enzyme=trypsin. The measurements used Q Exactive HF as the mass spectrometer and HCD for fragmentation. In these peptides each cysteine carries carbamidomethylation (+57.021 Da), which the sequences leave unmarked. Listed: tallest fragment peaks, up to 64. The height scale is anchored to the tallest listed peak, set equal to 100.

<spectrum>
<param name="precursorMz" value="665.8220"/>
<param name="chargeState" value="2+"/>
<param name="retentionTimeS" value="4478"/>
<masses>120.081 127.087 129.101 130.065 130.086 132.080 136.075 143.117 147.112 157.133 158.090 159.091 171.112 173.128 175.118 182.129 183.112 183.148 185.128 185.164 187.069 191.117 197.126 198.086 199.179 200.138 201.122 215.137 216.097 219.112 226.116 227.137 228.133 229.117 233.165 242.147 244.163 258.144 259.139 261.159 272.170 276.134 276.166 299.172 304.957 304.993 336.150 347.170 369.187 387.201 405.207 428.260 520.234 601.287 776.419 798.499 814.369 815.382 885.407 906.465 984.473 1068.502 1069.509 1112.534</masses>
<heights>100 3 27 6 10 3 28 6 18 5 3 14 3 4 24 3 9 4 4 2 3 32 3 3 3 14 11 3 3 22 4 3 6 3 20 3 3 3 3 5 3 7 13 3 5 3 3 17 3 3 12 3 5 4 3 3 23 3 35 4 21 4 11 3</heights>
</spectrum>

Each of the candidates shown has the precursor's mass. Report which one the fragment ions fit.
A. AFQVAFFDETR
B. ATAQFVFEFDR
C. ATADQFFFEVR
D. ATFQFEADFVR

A - AFQVAFFDETR. b and y ions matched: 10 for A, 1 for B, 1 for C and 1 for D.

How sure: 0.99
Fragment annotation:
m/z 175.118: y1
m/z 276.166: y2
m/z 405.207: y3
m/z 520.234: y4
m/z 814.369: y6
m/z 885.407: y7
m/z 984.473: y8
m/z 1112.534: y9
m/z 219.112: b2
m/z 347.170: b3
m/z 158.090: y1-NH3
m/z 259.139: y2-NH3
m/z 387.201: y3-H2O
m/z 191.117: a2
m/z 143.117: int VA-CO
m/z 171.112: int VA
m/z 200.138: int QV-CO
m/z 228.133: int QV
m/z 276.134: int FQ
m/z 299.172: int QVA
m/z 120.081: immonium F